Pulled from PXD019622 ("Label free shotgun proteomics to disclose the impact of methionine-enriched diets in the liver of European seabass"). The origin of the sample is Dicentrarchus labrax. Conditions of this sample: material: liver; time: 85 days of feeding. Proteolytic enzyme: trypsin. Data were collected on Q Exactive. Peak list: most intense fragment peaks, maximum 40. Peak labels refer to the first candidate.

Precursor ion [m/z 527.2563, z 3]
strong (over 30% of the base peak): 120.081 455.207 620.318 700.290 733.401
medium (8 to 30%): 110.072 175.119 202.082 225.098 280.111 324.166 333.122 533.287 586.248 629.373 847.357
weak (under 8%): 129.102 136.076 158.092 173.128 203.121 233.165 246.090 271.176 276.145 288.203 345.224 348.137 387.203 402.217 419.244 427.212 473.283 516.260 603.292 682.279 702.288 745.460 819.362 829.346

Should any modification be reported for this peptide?
None.

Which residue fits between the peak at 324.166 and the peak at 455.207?
The difference is 131.041, which corresponds to methionine (M), residue mass 131.040.

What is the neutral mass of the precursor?
First m/z − 1.00728, then × 3: 1578.747 Da.

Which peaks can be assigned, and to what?
175.119 = y1 +R | 288.203 = y2 +L | 419.244 = y3 +M | 533.287 = y4 +N | 620.318 = y5 +S | 733.401 = y6 +L | 225.098 = b2 +HS | 324.166 = b3 +V | 455.207 = b4 +M | 586.248 = b5 +M | 700.290 = b6 +N | 847.357 = b7 +F | 158.092 = y1-NH3 | 271.176 = y2-NH3 | 402.217 = y3-NH3 | 516.260 = y4-NH3 | 603.292 = y5-NH3 | 682.279 = b6-H2O | 829.346 = b7-H2O | 427.212 = a4 | 819.362 = a7 | 202.082 = int. SN | 246.090 = int. MN | 333.122 = int. SNM | 110.072 = Imm-H | 120.081 = Imm-F

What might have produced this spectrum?
HSVMMNFLSNMLR (high, 99%)